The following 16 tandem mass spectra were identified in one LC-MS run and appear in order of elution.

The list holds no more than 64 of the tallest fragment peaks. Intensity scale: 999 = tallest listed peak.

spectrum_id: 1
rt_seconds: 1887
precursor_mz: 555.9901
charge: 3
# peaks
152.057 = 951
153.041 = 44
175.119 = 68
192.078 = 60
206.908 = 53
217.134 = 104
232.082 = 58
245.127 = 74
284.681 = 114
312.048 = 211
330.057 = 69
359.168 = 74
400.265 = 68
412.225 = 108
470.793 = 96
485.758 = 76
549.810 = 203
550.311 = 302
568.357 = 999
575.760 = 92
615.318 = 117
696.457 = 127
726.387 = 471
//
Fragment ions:
175.12 → y(1)
400.27 → y(3)
568.36 → y(5)
284.68 → y(5)++
696.46 → y(6)
470.79 → y(8)++
359.17 → b(3)
726.39 → b(7)
412.23 → b(8)++
485.76 → b(9)++
549.81 → b(10)++
550.31 → parent-NH3+++
217.13 → int. PF-CO
245.13 → int. PF
Best match: SDRPAAKPFKPAKPR
Probability: 0.99
Precursor error: +0.6 ppm
From protein: ATP-dependent RNA helicase, DEAD/DEAH box family (SPO3833, Q5LLT8)
Protein positions: 538-552

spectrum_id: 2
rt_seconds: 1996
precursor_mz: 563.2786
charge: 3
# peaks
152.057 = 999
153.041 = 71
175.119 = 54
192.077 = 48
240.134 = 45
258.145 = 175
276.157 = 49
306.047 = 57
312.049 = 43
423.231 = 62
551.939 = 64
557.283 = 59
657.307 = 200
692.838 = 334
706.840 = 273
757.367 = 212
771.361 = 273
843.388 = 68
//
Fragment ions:
276.16 → y(2)
423.23 → y(7)++
843.39 → b(7)
657.31 → b(11)++
706.84 → b(12)++
771.36 → b(13)++
258.15 → y(2)-H2O
557.28 → parent-H2O+++
Best match: AEREEVENREAVEK
Probability: 0.90
Precursor error: -2.0 ppm
From protein: Branched-chain amino acid ABC transporter, ATP-binding protein (SPO3295, Q5LNB7)
Protein positions: 160-173

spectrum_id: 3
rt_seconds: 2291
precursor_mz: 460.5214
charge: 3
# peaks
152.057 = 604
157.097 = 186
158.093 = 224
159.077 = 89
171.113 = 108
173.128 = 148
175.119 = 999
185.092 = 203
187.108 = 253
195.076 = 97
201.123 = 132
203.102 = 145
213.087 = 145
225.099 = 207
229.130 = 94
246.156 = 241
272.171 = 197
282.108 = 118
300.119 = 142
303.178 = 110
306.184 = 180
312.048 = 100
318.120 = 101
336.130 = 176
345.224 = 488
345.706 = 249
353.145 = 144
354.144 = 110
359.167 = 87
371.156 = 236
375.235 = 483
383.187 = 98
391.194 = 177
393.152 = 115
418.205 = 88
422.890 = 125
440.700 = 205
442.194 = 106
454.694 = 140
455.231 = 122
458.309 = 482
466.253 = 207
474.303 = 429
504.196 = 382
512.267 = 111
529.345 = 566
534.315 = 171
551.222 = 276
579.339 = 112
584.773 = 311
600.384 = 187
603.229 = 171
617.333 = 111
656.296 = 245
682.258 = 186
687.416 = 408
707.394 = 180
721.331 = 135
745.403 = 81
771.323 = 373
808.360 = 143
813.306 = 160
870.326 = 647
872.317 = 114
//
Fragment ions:
175.12 → y(1)
391.19 → y(3)
551.22 → y(4)
682.26 → y(5)
813.31 → y(6)
870.33 → y(7)
504.20 → y(8)++
157.10 → b(2)
158.09 → y(1)-NH3
Best match: GVESHGMMC[Carbamidomethyl]SER
Probability: 0.99
Precursor error: -0.3 ppm
From protein: Phenylalanine--tRNA ligase beta subunit (pheT, Q5LMS3)
Protein positions: 112-123

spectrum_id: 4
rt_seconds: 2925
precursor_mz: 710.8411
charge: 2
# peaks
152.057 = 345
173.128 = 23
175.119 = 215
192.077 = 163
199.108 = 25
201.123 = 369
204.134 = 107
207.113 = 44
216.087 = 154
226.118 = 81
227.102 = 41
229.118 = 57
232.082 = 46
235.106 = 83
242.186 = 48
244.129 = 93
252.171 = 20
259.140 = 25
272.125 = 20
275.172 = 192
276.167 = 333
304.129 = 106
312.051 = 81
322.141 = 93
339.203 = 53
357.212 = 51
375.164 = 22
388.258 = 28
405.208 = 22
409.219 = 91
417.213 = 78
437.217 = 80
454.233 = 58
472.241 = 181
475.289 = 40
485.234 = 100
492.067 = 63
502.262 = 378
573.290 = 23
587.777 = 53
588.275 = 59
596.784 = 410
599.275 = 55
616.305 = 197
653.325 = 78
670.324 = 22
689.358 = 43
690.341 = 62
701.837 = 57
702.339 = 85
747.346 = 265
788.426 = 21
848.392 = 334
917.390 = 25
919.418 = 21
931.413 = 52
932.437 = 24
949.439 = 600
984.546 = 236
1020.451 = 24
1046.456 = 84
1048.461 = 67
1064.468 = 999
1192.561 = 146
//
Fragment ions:
175.12 → y(1)
276.17 → y(2)
405.21 → y(3)
502.26 → y(4)
616.31 → y(5)
747.35 → y(6)
848.39 → y(7)
949.44 → y(8)
1064.47 → y(9)
1192.56 → y(10)
596.78 → y(10)++
653.33 → y(11)++
229.12 → b(2)
357.21 → b(3)
472.24 → b(4)
573.29 → b(5)
919.42 → b(8)
259.14 → y(2)-NH3
485.23 → y(4)-NH3
599.28 → y(5)-NH3
1046.46 → y(9)-H2O
587.78 → y(10)-H2O++
588.28 → y(10)-NH3++
339.20 → b(3)-H2O
454.23 → b(4)-H2O
201.12 → a(2)
701.84 → parent-H2O++
199.11 → int. PE-CO
227.10 → int. PE
242.19 → int. LK
244.13 → int. KD
702.34 → parent-H2O++ iso1
Best match: DLKDTTMNPETR
Probability: 0.99
Precursor error: +0.9 ppm
From protein: DNA topoisomerase 4 subunit B (parE, Q5LU07)
Protein positions: 595-606

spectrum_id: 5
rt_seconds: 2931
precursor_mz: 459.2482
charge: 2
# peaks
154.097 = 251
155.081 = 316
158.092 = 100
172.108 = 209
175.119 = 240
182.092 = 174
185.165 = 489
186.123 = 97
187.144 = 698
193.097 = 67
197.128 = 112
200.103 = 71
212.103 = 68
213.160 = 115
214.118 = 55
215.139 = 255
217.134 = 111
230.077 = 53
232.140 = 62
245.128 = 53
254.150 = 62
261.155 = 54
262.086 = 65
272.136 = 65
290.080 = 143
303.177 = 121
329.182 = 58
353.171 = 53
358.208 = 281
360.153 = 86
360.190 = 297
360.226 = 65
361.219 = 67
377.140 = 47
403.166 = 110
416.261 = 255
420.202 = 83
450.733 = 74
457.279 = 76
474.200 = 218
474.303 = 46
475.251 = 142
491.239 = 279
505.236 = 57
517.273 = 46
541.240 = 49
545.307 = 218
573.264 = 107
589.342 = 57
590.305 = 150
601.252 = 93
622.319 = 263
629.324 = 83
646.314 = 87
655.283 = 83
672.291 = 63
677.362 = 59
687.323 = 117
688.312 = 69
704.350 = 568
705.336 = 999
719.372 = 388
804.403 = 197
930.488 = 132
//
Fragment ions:
175.12 → y(1)
232.14 → y(2)
303.18 → y(3)
416.26 → y(4)
545.31 → y(5)
705.34 → y(6)
353.17 → y(6)++
804.40 → y(7)
213.16 → b(2)
158.09 → y(1)-NH3
687.32 → y(6)-H2O
688.31 → y(6)-NH3
185.17 → a(2)
450.73 → parent-NH3++
403.17 → int. C[Carbamidomethyl]EL
474.20 → int. C[Carbamidomethyl]ELA
Best match: IVC[Carbamidomethyl]ELAGR
Probability: 0.99
Precursor error: +2.0 ppm
From protein: Inosine-uridine preferring nucleoside hydrolase (iunH, Q5LQL8)
Protein positions: 53-60
Further peaks fit a co-eluting peptide: TLNVAMNR [z=2] - b(2) 215.14, b(3) 329.18, y(3) 420.20, y(4) 491.24, y(5) 590.31, y(6) 704.35

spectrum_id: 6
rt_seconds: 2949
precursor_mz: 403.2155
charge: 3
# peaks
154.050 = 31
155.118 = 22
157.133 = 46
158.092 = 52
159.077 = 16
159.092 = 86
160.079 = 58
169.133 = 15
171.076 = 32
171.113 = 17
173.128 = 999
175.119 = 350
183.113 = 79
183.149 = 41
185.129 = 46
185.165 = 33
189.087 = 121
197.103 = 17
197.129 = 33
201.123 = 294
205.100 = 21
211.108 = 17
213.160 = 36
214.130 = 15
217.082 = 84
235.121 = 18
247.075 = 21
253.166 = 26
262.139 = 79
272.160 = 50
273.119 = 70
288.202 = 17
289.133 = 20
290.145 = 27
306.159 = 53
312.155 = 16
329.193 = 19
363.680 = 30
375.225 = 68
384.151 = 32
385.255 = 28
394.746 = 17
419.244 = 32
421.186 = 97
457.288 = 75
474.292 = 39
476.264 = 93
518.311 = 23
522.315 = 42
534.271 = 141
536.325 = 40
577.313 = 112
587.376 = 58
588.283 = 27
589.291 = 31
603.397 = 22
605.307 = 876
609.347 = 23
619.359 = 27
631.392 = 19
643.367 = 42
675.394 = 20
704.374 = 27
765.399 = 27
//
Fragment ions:
175.12 → y(1)
288.20 → y(2)
385.26 → y(3)
522.32 → y(4)
765.40 → y(6)
158.09 → y(1)-NH3
205.10 → a(2)
Best match: MTPIQDHPLR
Probability: 0.90
Precursor error: +5.6 ppm
From protein: DUF3422 domain-containing protein (SPO2818, Q5LPN0)
Protein positions: 1-10
Further peaks fit a co-eluting peptide: TVALMDR [z=2] - b(2) 201.12, b(3) 272.16, y(2) 290.15, y(3) 421.19, y(4) 534.27, y(5) 605.31, y(6) 704.37

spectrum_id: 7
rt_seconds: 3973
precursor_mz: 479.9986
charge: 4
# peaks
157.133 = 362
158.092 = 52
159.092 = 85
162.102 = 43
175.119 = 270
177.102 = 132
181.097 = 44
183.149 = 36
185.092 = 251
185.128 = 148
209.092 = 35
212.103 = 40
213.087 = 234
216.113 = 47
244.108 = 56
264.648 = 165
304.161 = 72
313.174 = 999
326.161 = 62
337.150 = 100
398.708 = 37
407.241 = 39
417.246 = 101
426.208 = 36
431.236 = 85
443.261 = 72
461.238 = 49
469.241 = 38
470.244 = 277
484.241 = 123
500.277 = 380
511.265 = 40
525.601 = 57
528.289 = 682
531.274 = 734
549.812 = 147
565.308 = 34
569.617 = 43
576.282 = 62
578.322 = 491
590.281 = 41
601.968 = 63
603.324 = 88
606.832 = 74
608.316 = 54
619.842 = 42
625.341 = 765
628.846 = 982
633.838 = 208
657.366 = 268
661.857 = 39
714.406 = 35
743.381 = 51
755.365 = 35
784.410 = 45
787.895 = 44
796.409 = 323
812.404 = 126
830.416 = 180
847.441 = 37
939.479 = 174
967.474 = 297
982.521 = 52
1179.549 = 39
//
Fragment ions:
175.12 → y(1)
431.24 → y(4)
528.29 → y(5)
264.65 → y(5)++
625.34 → y(6)
313.17 → y(6)++
661.86 → y(12)++
796.41 → y(15)++
531.27 → y(15)+++
398.71 → y(15)++++
569.62 → y(16)+++
601.97 → y(17)+++
158.09 → y(1)-NH3
511.27 → y(5)-NH3
608.32 → y(6)-NH3
787.90 → y(15)-NH3++
183.15 → a(2)
185.09 → int. PD-CO
212.10 → int. PN
213.09 → int. PD
426.21 → int. PGDR
Best match: IPDPGDRFLGSHPPNAAR
Probability: 0.90
Precursor error: +0.0 ppm
From protein: Peptidase, M48 family (SPO0939, Q5LUW3)
Protein positions: 206-223

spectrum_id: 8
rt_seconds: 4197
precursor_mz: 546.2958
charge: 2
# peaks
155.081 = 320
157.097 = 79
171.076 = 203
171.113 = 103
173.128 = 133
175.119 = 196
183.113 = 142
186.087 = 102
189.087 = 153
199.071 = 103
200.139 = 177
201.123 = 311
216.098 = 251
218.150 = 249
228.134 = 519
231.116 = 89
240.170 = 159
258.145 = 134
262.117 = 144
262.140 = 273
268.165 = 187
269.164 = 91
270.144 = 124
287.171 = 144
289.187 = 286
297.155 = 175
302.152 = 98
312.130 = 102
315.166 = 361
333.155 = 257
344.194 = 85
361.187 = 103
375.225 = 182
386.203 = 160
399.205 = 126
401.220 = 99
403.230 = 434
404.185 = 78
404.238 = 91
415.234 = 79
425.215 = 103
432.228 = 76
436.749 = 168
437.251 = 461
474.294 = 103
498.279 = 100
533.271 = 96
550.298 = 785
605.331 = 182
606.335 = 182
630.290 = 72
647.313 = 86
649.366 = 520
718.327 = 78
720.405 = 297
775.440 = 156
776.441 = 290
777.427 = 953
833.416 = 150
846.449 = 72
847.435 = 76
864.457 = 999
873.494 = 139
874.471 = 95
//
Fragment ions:
218.15 → y(2)
289.19 → y(3)
403.23 → y(4)
550.30 → y(5)
649.37 → y(6)
720.41 → y(7)
777.43 → y(8)
864.46 → y(9)
228.13 → b(3)
315.17 → b(4)
201.12 → y(2)-NH3
386.20 → y(4)-NH3
533.27 → y(5)-NH3
846.45 → y(9)-H2O
847.44 → y(9)-NH3
297.16 → b(4)-H2O
425.22 → b(6)-H2O
200.14 → a(3)
287.17 → a(4)
171.11 → int. GL
186.09 → int. NA
216.10 → int. SGA
258.15 → int. GLS
262.12 → int. FN
333.16 → int. FNA
361.19 → int. VFN
432.23 → int. AVFN
Best match: GGLSGAVFNAAK
Probability: 0.99
Precursor error: -0.1 ppm
From protein: 1-deoxy-D-xylulose 5-phosphate reductoisomerase (dxr, Q5LSU9)
Protein positions: 320-331
Further peaks fit a co-eluting peptide: ESPGIMVIDK [z=2] - y(2) 262.14, y(3) 375.23, y(4) 474.29, y(5) 605.33, y(7) 775.44

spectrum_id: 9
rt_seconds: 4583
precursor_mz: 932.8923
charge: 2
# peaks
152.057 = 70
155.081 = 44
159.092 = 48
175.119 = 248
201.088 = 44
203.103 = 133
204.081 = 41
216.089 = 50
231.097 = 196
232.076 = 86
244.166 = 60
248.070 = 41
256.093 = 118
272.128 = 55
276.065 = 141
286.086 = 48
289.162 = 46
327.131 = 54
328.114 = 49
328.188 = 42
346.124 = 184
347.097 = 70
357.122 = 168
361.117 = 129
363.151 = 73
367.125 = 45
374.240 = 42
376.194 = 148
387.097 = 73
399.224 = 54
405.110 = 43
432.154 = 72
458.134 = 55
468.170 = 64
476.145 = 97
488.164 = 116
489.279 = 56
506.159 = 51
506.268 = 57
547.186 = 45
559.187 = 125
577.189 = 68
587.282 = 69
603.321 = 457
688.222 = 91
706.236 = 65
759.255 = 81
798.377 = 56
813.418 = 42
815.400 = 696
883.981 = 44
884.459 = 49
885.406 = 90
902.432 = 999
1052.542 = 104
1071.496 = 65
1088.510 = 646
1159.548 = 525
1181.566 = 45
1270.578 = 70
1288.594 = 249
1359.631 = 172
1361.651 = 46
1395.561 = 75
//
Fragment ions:
175.12 → y(1)
289.16 → y(2)
376.19 → y(3)
489.28 → y(4)
603.32 → y(5)
815.40 → y(7)
902.43 → y(8)
1088.51 → y(9)
1159.55 → y(10)
1288.59 → y(11)
1359.63 → y(12)
231.10 → b(2)
346.12 → b(3)
506.16 → b(4)
577.19 → b(5)
706.24 → b(6)
798.38 → y(7)-NH3
885.41 → y(8)-NH3
1270.58 → y(11)-H2O
328.11 → b(3)-H2O
559.19 → b(5)-H2O
688.22 → b(6)-H2O
759.26 → b(7)-H2O
203.10 → a(2)
201.09 → int. AE
204.08 → int. C[Carbamidomethyl]A-CO
232.08 → int. C[Carbamidomethyl]A
248.07 → int. DC[Carbamidomethyl]-CO
276.07 → int. DC[Carbamidomethyl]
327.13 → int. PDN
361.12 → int. C[Carbamidomethyl]AE
387.10 → int. EDC[Carbamidomethyl]-H2O
405.11 → int. EDC[Carbamidomethyl]
432.15 → int. C[Carbamidomethyl]AEA
476.15 → int. EDC[Carbamidomethyl]A
159.09 → W immonium
Best match: TEDC[Carbamidomethyl]AEAWSPDNLSNR
Probability: 0.99
Precursor error: +0.4 ppm
From protein: Delta-aminolevulinic acid dehydratase (hemB, Q5LRP9)
Protein positions: 93-108

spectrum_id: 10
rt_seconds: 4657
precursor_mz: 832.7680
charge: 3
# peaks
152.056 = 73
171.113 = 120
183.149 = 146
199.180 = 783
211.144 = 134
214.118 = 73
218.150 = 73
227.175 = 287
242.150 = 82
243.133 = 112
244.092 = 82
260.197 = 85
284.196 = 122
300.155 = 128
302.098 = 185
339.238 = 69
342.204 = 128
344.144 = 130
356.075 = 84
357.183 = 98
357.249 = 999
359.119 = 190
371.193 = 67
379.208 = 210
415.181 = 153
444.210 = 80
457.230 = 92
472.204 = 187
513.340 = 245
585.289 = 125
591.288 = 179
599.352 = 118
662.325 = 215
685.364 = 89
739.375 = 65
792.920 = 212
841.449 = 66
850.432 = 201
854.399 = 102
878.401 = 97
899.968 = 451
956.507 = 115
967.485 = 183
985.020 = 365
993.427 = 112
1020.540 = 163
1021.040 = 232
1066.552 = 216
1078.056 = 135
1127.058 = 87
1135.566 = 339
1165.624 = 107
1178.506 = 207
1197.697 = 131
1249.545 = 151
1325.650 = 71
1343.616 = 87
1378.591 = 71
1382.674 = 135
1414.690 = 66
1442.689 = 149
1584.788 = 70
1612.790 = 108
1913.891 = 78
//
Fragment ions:
260.20 → y(2)
357.25 → y(3)
513.34 → y(5)
1197.70 → y(11)
599.35 → y(11)++
792.92 → y(15)++
850.43 → y(16)++
899.97 → y(17)++
956.51 → y(18)++
985.02 → y(19)++
1020.54 → y(20)++
1078.06 → y(21)++
1135.57 → y(22)++
227.18 → b(2)
342.20 → b(3)
457.23 → b(4)
585.29 → b(6)
339.24 → y(3)-H2O
1127.06 → y(22)-NH3++
199.18 → a(2)
183.15 → int. PL-CO
211.14 → int. PL
242.15 → int. AGI
244.09 → int. DAG
302.10 → int. DDA
344.14 → int. LDD
359.12 → int. DDAG
415.18 → int. LDDA
1021.04 → y(20)++ iso1
Best match: LLDDAGIVDTNGDGVREKDGVPLK
Probability: 0.99
Precursor error: -1.8 ppm
From protein: Peptide/opine/nickel uptake family ABC transporter, periplasmic substrate-binding protein (SPO2814, Q5LPN4)
Protein positions: 378-401
Further peaks fit a co-eluting peptide: GIIEAGQDTDAPDFGR [z=2] - b(2) 171.11, b(3) 284.20, y(3) 379.21, y(5) 591.29, y(6) 662.33, y(8) 878.40, y(9) 993.43, y(11) 1178.51, y(12) 1249.55, y(13) 1378.59

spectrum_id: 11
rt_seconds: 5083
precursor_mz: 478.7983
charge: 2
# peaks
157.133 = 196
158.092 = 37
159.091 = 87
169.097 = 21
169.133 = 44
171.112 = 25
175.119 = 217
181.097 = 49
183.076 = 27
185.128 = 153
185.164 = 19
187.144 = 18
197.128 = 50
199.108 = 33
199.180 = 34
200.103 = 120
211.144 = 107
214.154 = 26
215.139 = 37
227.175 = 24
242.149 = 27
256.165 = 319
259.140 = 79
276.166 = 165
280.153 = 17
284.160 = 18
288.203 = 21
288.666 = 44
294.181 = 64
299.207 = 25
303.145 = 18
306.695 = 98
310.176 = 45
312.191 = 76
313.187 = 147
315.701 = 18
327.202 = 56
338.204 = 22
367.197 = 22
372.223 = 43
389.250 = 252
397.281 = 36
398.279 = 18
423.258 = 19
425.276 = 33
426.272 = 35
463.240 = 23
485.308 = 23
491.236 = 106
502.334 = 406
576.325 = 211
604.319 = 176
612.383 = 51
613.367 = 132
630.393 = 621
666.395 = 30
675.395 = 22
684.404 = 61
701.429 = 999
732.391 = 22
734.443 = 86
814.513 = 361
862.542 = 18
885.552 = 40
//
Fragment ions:
175.12 → y(1)
276.17 → y(2)
389.25 → y(3)
502.33 → y(4)
630.39 → y(5)
315.70 → y(5)++
701.43 → y(6)
814.51 → y(7)
885.55 → y(8)
256.17 → b(3)
327.20 → b(4)
158.09 → y(1)-NH3
259.14 → y(2)-NH3
372.22 → y(3)-NH3
485.31 → y(4)-NH3
612.38 → y(5)-H2O
613.37 → y(5)-NH3
306.70 → y(5)-H2O++
684.40 → y(6)-NH3
299.21 → a(4)
157.13 → int. AL-CO
185.13 → int. AL
187.14 → int. LT-CO
197.13 → int. LT-H2O
199.18 → int. LL-CO
200.10 → int. AQ
214.15 → int. QL-CO
215.14 → int. LT
227.18 → int. LL
242.15 → int. QL
313.19 → int. LAQ
426.27 → int. LAQL
Best match: AALAQLLTR
Probability: 0.99
Precursor error: +0.6 ppm
From protein: ABC transporter, permease protein (SPO3815, Q5LLV6)
Protein positions: 390-398

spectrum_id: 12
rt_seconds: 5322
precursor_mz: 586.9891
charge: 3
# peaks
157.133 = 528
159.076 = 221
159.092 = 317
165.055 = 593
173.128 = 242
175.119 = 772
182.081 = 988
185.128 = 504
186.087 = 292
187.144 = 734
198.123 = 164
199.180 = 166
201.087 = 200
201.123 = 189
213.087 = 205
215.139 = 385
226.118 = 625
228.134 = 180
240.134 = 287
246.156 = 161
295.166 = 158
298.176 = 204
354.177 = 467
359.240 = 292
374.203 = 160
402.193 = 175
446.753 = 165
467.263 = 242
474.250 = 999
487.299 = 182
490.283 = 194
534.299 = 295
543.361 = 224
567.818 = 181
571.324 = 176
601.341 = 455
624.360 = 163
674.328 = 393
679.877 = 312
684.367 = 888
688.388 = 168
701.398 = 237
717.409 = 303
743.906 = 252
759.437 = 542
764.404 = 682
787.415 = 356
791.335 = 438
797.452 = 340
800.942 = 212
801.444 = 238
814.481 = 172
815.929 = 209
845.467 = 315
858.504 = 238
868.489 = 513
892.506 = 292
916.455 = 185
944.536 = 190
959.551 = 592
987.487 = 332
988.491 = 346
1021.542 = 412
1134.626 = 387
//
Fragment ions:
175.12 → y(1)
246.16 → y(2)
359.24 → y(3)
487.30 → y(4)
601.34 → y(5)
764.40 → y(6)
892.51 → y(7)
446.75 → y(7)++
1021.54 → y(8)
1134.63 → y(9)
567.82 → y(9)++
624.36 → y(10)++
688.39 → y(11)++
800.94 → y(13)++
534.30 → y(13)+++
159.08 → b(2)
679.88 → y(11)-NH3++
743.91 → y(12)-NH3++
228.13 → a(3)
354.18 → int. PQQ
467.26 → int. PQQI
801.44 → y(13)++ iso1
Best match: GTPQQIIEKYNQLAR
Probability: 0.99
Precursor error: +1.7 ppm
From protein: DUF4167 domain-containing protein (SPO2459, Q5LQM9)
Protein positions: 63-77
Further peaks fit a co-eluting peptide: ETVQNLMALR [z=2] - y(4) 490.28, y(6) 717.41, y(7) 845.47, y(8) 944.54

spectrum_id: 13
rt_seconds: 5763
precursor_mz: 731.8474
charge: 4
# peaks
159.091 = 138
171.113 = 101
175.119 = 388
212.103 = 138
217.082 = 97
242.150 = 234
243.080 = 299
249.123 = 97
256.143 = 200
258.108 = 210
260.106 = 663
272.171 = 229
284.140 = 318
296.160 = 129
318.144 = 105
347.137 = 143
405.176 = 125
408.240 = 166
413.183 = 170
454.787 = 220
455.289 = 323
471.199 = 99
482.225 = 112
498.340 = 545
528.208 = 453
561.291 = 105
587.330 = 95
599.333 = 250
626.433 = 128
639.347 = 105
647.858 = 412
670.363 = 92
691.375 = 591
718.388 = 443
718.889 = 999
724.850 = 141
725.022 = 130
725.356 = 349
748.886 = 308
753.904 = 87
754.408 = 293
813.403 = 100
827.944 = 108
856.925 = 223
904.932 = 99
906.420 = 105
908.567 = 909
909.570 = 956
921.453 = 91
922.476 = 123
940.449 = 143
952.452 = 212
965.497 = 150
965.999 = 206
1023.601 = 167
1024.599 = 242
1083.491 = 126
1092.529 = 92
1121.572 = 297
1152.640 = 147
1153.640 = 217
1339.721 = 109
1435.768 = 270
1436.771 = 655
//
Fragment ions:
175.12 → y(1)
408.24 → y(6)++
599.33 → y(10)++
647.86 → y(11)++
691.38 → y(12)++
748.89 → y(13)++
813.40 → y(14)++
856.93 → y(15)++
921.45 → y(16)++
952.45 → b(9)
1083.49 → b(10)
639.35 → y(11)-NH3++
Best match: AALFGHEPEMESEDSPPGLDERLIER
Probability: 0.90
Precursor error: -1.8 ppm
From protein: Uncharacterized protein (SPO3322, Q5LN90)
Protein positions: 414-439

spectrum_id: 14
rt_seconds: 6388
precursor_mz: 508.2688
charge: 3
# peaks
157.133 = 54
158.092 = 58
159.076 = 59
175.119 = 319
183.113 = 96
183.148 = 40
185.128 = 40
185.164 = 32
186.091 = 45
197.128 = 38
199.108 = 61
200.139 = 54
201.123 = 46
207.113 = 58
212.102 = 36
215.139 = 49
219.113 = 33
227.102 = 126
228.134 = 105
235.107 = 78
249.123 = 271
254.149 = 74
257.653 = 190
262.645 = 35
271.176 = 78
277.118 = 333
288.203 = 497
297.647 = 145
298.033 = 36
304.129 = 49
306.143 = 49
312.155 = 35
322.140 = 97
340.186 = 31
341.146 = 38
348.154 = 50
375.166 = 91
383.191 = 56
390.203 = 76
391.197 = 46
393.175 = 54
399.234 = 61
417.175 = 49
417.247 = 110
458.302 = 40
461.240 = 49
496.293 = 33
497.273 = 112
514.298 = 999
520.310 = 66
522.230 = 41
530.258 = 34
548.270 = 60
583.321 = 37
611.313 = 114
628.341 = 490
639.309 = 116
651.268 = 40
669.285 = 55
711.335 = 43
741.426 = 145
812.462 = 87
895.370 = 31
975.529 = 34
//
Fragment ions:
175.12 → y(1)
288.20 → y(2)
417.25 → y(3)
514.30 → y(4)
257.65 → y(4)++
628.34 → y(5)
741.43 → y(6)
812.46 → y(7)
975.53 → y(8)
277.12 → b(2)
390.20 → b(3)
548.27 → b(5)
711.34 → b(6)
158.09 → y(1)-NH3
271.18 → y(2)-NH3
399.23 → y(3)-H2O
496.29 → y(4)-H2O
497.27 → y(4)-NH3
611.31 → y(5)-NH3
530.26 → b(5)-H2O
249.12 → a(2)
157.13 → int. AL-CO
159.08 → int. SA
183.11 → int. LS-H2O
185.13 → int. AL
199.11 → int. PE-CO
200.14 → int. LN-CO
201.12 → int. LS
207.11 → int. AY-CO
212.10 → int. NP
227.10 → int. PE
228.13 → int. LN
235.11 → int. AY
304.13 → int. SAY-H2O
306.14 → int. AYA
322.14 → int. SAY
340.19 → int. PEI
341.15 → int. NPE
393.18 → int. SAYA
Best match: FELSAYALNPEIR
Probability: 0.99
Precursor error: +1.2 ppm
From protein: Argininosuccinate synthase (argG, Q5LWG3)
Protein positions: 131-143

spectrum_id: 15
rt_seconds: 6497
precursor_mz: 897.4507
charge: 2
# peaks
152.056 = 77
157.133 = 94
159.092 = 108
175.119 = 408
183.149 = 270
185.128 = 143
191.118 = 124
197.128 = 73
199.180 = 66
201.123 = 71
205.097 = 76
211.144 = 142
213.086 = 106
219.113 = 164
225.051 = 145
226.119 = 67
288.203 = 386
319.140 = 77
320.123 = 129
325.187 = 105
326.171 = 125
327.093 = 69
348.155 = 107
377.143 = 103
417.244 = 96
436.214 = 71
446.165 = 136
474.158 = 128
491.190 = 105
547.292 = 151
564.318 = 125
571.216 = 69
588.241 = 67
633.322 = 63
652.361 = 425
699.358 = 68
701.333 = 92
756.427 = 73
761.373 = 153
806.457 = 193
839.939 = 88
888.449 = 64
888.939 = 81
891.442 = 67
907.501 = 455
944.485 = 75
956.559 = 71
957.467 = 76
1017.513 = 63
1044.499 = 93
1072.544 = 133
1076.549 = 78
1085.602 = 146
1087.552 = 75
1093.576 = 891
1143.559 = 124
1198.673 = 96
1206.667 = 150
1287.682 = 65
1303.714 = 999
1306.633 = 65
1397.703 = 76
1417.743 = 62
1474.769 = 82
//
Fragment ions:
175.12 → y(1)
288.20 → y(2)
417.24 → y(3)
564.32 → y(4)
806.46 → y(6)
907.50 → y(7)
1093.58 → y(8)
547.29 → y(8)++
1206.67 → y(9)
1303.71 → y(10)
652.36 → y(10)++
1417.74 → y(11)
1474.77 → y(12)
839.94 → y(14)++
320.12 → b(3)
377.14 → b(4)
491.19 → b(5)
588.24 → b(6)
701.33 → b(7)
1076.55 → y(8)-NH3
474.16 → b(5)-NH3
571.22 → b(6)-NH3
888.45 → parent-H2O++
888.94 → parent-NH3++
183.15 → int. PI-CO
205.10 → int. GF
211.14 → int. PI
319.14 → int. FGN
325.19 → int. NPI
159.09 → W immonium
Best match: DGFGNPIWTNKFEIR
Probability: 0.99
Precursor error: -1.6 ppm
From protein: BNR/Asp-box repeat domain protein (SPO2210, Q5LRB9)
Protein positions: 646-660

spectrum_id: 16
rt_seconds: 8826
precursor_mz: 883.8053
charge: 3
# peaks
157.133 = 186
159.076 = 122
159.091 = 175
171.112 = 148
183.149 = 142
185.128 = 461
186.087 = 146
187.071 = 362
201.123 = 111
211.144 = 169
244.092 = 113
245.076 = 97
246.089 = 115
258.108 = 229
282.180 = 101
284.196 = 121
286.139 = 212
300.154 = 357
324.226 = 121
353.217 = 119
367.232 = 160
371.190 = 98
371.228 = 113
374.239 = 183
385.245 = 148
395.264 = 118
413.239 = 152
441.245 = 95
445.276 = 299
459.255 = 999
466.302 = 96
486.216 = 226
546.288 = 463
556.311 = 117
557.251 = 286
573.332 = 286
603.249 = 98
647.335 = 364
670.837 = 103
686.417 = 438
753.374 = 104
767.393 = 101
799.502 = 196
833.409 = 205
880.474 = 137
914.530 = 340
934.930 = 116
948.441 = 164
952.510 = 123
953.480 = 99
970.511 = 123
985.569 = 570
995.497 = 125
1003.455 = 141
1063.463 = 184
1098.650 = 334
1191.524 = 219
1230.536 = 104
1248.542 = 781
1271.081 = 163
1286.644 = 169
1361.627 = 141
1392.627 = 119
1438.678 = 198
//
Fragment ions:
374.24 → y(3)
445.28 → y(4)
573.33 → y(5)
686.42 → y(6)
799.50 → y(7)
914.53 → y(8)
985.57 → y(9)
1098.65 → y(10)
187.07 → b(2)
300.15 → b(3)
486.22 → b(5)
557.25 → b(6)
767.39 → b(8)
880.47 → b(9)
1438.68 → b(14)
556.31 → y(5)-NH3
159.08 → a(2)
258.11 → int. GEA
282.18 → int. API
286.14 → int. DLG
324.23 → int. PIL
371.19 → int. LGEA
395.26 → int. APIL
413.24 → int. IIAD
Best match: ADLGEAPILANEDEIIADIIQANLK
Probability: 0.99
Precursor error: +1.2 ppm
From protein: Catalase (SPO2184, Q5LRE6)
Protein positions: 6-30
Further peaks fit a co-eluting peptide: IAVSLAEGTQMNAIGGADDWTSPGGTK [z=3] - b(2) 185.13, b(3) 284.20, b(4) 371.23, y(5) 459.26, y(6) 546.29, y(7) 647.34, y(8) 833.41, y(9) 948.44, y(10) 1063.46, y(12) 1191.52, y(13) 1248.54, b(13) 1286.64, y(14) 1361.63

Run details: The study's record names Alteromonas macleodii and Ruegeria pomeroyi DSS-3. The sample: strain: DSS-3; material: cells; medium: glucose + acetate. Protein cleavage by trypsin. What were the spectra measured on? Orbitrap Fusion.